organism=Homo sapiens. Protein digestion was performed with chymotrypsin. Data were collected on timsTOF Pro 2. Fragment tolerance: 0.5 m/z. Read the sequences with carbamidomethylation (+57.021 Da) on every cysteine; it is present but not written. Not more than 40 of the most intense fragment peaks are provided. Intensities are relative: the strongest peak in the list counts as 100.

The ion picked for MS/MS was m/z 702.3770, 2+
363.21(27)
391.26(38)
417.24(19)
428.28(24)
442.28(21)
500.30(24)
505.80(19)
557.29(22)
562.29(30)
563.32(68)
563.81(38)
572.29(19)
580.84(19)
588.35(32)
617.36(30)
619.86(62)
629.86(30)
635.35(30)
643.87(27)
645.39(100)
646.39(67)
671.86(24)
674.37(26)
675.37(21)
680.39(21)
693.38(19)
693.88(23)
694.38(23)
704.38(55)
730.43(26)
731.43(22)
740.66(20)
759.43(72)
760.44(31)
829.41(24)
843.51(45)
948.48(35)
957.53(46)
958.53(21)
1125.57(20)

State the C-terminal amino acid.
V, valine.

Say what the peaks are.
a3 = 363.21 | b3 = 391.26 | b5 = 617.36 | b11++ or y11-H2O++ = 643.87 | y6 = 674.37 | p-H2O++ = 693.38 | b6 = 730.43 | b7 = 843.51 | b8 = 957.53 | b8 isotope = 958.53

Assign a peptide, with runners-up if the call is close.
VKYPEIINSNQV
ID confidence: firm
Alternative assignments: none close

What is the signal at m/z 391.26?
m/z 391.26 corresponds to b3, i.e. the first 3 residues (VKY), charge 1+.